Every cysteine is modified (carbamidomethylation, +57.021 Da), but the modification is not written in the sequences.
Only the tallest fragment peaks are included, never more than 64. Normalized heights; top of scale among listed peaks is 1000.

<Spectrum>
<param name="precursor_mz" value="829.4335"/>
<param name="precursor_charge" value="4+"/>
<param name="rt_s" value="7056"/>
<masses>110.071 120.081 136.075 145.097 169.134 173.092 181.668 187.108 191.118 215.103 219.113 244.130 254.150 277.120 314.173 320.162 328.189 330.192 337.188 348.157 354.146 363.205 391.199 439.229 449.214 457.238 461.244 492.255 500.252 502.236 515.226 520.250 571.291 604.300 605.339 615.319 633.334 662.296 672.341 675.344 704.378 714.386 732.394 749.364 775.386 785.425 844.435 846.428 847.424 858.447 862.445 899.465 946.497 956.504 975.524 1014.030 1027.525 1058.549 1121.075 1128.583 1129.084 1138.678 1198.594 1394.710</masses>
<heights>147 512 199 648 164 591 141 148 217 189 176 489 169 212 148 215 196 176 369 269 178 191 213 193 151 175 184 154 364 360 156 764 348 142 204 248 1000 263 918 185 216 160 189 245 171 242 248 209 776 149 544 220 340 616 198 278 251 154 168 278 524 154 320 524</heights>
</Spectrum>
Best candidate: TAAFEIVDVLGTAPDVHALPVGNAGNITAYW[Trp->Kynurenin]K, strong, 90%
Mods: oxidation to kynurenine on W31 | Formula: C151H232N38O46 | Monoisotopic mass: 3313.6983 Da | Mass error: +2.0 ppm | Bond coverage: 20 of 31 | Organism: Mycobacterium tuberculosis | Measured neutral mass: 3313.705 Da
What each peak is:
337.188 → y2
500.252 → y3
571.291 → y4
672.341 → y5
785.425 → y6
899.465 → y7
1027.525 → y9
1198.594 → y11
1394.710 → y13
858.447 → y16(2+)
1014.030 → y19(2+)
1128.583 → y22(2+)
975.524 → y28(3+)
173.092 → b2
244.130 → b3
391.199 → b4
520.250 → b5
633.334 → b6
732.394 → b7
847.424 → b8
946.497 → b9
320.162 → y2-NH3
956.504 → y18-H2O(2+)
502.236 → b5-H2O
615.319 → b6-H2O
714.386 → b7-H2O
145.097 → a2
363.205 → a4
187.108 → internal-VD-CO
191.118 → internal-AF-CO
215.103 → internal-VD
219.113 → internal-AF
254.150 → internal-PVG
277.120 → internal-FE
314.173 → internal-VDV
328.189 → internal-IVD
348.157 → internal-AFE
354.146 → internal-YW[Trp->Kynurenin]
439.229 → internal-PVGNA
449.214 → internal-PDVH
461.244 → internal-AFEI
110.071 → imm H
120.081 → imm F
136.075 → imm Y
1129.084 → y22(2+) M+1

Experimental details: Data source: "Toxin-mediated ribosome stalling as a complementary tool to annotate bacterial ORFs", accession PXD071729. Material from Mycobacterium tuberculosis H37Rv was analysed. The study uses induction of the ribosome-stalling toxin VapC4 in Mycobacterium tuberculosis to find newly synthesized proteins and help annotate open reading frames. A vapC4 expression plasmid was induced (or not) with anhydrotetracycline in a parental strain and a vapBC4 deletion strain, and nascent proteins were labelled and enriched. Digestion of the proteins employed trypsin. Instrument = Orbitrap Eclipse.